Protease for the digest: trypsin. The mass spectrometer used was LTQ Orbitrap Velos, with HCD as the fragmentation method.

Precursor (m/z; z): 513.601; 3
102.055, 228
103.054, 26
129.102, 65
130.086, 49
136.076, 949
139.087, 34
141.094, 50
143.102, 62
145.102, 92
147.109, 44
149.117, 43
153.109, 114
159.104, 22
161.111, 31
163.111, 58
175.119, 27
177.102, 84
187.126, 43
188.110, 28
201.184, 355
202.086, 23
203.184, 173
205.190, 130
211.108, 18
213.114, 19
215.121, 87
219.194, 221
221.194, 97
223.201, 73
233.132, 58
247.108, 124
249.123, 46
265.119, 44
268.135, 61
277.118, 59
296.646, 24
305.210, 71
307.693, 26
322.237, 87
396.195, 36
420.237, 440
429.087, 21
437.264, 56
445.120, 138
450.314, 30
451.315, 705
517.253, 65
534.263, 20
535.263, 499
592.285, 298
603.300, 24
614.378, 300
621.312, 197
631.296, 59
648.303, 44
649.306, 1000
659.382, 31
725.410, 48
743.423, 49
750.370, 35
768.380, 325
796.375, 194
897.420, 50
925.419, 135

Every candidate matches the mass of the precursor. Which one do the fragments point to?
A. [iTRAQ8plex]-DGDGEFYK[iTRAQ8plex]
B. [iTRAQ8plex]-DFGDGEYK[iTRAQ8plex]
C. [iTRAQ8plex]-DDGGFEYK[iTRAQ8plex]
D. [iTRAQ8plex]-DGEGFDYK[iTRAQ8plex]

Option: C; peptide: [iTRAQ8plex]-DDGGFEYK[iTRAQ8plex]. Series b and y, matched ions: 7 for A, 7 for B, 10 for C and 5 for D.

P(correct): 0.99
Ions assigned: 649.306 (b4) | 136.076 (imm(Y)) | 451.315 (y1) | 535.263 (b2) | 420.237 (b1) | 768.380 (a5) | 614.378 (y2) | 592.285 (b3) | 102.055 (imm(E)) | 621.312 (a4) | 796.375 (b5) | 925.419 (b6) | 305.210 (intact tag) | 517.253 (b2-H2O) | 631.296 (b4-H2O) | 277.118 (int(FE)) | 897.420 (a6) | 743.423 (y3) | 725.410 (y3-H2O) | 249.123 (int(FE-CO)) | 307.693 (y2²⁺)